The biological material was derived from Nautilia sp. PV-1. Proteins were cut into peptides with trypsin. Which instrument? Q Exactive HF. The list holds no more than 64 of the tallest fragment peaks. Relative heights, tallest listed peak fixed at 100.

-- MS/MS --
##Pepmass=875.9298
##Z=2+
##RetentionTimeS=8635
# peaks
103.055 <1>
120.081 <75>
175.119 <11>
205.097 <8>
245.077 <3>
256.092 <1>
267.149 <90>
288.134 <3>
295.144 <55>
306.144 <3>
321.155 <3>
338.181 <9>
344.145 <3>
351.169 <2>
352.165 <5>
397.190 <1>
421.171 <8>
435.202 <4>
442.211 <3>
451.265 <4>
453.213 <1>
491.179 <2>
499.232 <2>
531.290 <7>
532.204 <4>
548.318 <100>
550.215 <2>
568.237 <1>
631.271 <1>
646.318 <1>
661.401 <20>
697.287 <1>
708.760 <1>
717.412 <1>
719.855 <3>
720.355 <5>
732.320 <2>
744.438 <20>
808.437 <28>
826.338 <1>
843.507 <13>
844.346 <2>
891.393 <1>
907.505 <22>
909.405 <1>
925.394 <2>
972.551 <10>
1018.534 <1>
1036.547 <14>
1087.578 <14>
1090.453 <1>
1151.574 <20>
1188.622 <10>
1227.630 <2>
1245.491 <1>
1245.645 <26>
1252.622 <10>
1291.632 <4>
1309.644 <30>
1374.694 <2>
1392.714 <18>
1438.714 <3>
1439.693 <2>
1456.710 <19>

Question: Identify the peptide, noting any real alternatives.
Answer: FFFGTDEVM[Oxidation]IPIYR (prob. 99%)

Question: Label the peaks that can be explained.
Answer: 120.081 [immonium F], 175.119 [y1+], 205.097 [int. FG], 245.077 [int. DE], 267.149 [a2+], 288.134 [int. FGT-H2O], 295.144 [b2+], 306.144 [int. FGT], 321.155 [y2-NH3+], 338.181 [y2+], 344.145 [int. DEV], 352.165 [int. FFG], 421.171 [int. FGTD], 442.211 [b3+], 451.265 [y3+], 453.213 [int. FFGT], 491.179 [int. DEVM[Oxidation]], 499.232 [b4+], 531.290 [y4-NH3+], 548.318 [y4+], 646.318 [y11-H2O++], 661.401 [y5+], 719.855 [y12-H2O++], 720.355 [y12-H2O++ isotope], 744.438 [y6-CH4SO+], 808.437 [y6+], 826.338 [b7-H2O+], 843.507 [y7-CH4SO+], 844.346 [b7+], 907.505 [y7+], 972.551 [y8-CH4SO+], 1018.534 [y8-H2O+], 1036.547 [y8+], 1087.578 [y9-CH4SO+], 1090.453 [b9+], 1151.574 [y9+], 1188.622 [y10-CH4SO+], 1245.645 [y11-CH4SO+], 1252.622 [y10+], 1291.632 [y11-H2O+], 1309.644 [y11+], 1392.714 [y12-CH4SO+], 1439.693 [y12-NH3+], 1456.710 [y12+]

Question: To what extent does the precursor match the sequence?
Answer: The deviation from the calculated m/z of 875.9291 is +0.8 ppm.

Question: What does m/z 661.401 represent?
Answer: The ion at m/z 661.401 is y5+, corresponding to the last 5 residues (IPIYR), charge 1+.